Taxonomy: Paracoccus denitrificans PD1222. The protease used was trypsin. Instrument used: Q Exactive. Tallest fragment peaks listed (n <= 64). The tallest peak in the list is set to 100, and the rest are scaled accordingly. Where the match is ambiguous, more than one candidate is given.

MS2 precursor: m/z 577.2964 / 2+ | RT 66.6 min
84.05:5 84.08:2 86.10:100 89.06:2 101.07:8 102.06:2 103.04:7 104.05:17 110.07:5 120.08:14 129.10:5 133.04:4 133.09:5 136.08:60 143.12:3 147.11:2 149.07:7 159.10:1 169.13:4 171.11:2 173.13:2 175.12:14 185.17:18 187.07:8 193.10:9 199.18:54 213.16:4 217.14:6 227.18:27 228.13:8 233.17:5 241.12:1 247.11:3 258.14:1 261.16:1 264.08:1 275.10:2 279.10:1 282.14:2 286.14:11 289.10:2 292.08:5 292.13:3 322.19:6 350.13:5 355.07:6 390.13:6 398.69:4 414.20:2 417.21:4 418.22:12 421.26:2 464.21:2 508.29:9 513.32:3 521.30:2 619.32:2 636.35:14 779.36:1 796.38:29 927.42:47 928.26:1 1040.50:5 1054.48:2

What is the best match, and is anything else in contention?
LLMC(+57.02)QSVFR
Estimated confidence: 99%

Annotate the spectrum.
mz,ion
175.12,y(1)
322.19,y(2)
421.26,y(3)
508.29,y(4)
636.35,y(5)
796.38,y(6)
398.69,y(6)^2
927.42,y(7)
464.21,y(7)^2
1040.50,y(8)
227.18,b(2)
619.32,y(5)-NH3
779.36,y(6)-NH3
199.18,a(2)
264.08,int(MC(+57.02)-CO)
289.10,int(C(+57.02)Q)
292.08,int(MC(+57.02))
84.05,immonium Q-NH3
86.10,immonium L/I
101.07,immonium Q
104.05,immonium M
120.08,immonium F
133.04,immonium C(cam)

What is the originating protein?
Nicotinate phosphoribosyltransferase (pncB, A1B0C0), residues 33 to 41.

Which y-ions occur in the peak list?
y1, y2, y3, y4, y5, y6, y7 and y8.

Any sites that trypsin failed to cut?
Zero missed sites.

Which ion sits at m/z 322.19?
Peak at m/z 322.19, assigned y(2): the last 2 residues (FR), charge 1+.